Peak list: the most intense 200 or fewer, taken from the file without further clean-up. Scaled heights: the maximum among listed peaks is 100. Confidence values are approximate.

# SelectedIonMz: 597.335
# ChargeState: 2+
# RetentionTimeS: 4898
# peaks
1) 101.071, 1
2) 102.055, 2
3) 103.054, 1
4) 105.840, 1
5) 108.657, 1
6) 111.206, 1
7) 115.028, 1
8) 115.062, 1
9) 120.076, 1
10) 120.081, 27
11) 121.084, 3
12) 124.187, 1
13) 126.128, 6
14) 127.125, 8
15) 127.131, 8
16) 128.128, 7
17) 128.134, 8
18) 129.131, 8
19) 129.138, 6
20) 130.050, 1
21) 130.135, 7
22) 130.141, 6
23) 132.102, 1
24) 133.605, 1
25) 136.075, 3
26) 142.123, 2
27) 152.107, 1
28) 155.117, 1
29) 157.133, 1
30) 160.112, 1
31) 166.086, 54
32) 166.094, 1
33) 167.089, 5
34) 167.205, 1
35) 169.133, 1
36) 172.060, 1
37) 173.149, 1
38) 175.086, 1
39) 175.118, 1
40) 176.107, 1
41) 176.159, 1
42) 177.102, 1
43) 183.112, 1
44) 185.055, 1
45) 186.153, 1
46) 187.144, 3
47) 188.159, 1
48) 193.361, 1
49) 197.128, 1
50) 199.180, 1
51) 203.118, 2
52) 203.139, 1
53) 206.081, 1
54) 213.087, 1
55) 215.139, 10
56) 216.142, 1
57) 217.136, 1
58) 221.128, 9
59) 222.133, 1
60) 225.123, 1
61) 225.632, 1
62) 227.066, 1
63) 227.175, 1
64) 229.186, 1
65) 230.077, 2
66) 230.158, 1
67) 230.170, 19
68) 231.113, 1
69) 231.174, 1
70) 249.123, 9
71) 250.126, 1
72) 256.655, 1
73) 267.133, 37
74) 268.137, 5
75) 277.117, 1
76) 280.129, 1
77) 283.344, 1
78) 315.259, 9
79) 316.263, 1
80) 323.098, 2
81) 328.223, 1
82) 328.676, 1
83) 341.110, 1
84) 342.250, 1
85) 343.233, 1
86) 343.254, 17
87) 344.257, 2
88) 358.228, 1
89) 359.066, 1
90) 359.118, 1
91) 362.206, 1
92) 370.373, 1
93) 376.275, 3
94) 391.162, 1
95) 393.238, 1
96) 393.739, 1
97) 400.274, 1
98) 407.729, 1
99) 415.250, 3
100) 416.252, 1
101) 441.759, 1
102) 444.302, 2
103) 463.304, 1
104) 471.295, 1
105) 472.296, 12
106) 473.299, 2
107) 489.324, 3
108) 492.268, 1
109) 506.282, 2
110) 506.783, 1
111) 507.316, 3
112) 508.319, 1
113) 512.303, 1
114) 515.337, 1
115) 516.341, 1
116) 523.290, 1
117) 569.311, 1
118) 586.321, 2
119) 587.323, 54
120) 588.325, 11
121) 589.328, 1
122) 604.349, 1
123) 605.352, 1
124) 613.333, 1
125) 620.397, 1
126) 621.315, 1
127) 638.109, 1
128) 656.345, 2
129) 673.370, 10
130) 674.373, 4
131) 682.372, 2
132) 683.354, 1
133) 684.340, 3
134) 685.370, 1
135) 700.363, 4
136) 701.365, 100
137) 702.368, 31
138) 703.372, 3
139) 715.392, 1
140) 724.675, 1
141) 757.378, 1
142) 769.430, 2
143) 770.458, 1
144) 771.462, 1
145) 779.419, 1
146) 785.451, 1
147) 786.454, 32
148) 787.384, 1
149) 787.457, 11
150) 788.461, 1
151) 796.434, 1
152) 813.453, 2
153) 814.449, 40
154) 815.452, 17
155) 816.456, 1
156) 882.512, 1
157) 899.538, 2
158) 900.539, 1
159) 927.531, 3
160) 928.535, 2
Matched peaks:
102.06: imm(E)
120.08: imm(F)
121.08: imm(F) M+1
126.13: reporter
127.13: reporter
127.13: reporter
128.13: reporter
128.13: reporter
129.13: reporter
129.14: reporter
130.14: reporter
130.14: reporter
166.09: y1
167.09: y1 M+1
187.14: int IT-28
197.13: int IT-18
199.18: int LI-28
215.14: int IT
216.14: int IT M+1
227.18: int LI
230.08: int DN
230.17: tag ion
231.17: tag ion M+1
249.12: y2-18
250.13: y2-18 M+1
267.13: y2
268.14: y2 M+1
315.26: a1
316.26: a1 M+1
328.22: int LIT
341.11: int EDN-18
343.25: b1
344.26: b1 M+1
359.12: int EDN
362.21: y3-18
444.30: a2
472.30: b2
473.30: b2 M+1
569.31: b3-18
587.32: b3
588.33: b3 M+1
589.33: b3 M+2
673.37: a4
674.37: a4 M+1
683.35: b4-18
684.34: b4-17
701.37: b4
702.37: b4 M+1
703.37: b4 M+2
786.45: a5
787.46: a5 M+1
788.46: a5 M+2
796.43: b5-18
814.45: b5
815.45: b5 M+1
816.46: b5 M+2
899.54: a6
900.54: a6 M+1
927.53: b6
928.54: b6 M+1
Matches:
* [+229.1629]-IEDNLITF | confident, 99%
Modified residues: a TMT 6/10/11-plex tag on the N-terminus | Matched intensity: 88% | Neutral mass: 1192.655 Da | Peptide ends: one end was not made by the enzyme | Residues the ladder does not order: none

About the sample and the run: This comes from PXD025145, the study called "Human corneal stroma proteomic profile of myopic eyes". Organism of origin: Homo sapiens. Recorded for this sample: run type: fraction series; material: corneal stroma tissue (surgical lenticule); clinical group: myopia; tmt channels: low myopia (3 pools) and high myopia (3 pools); fraction: fraction 5. Enzyme used for proteolysis: trypsin. The fragmentation method was HCD, and the measurements were made on Q Exactive.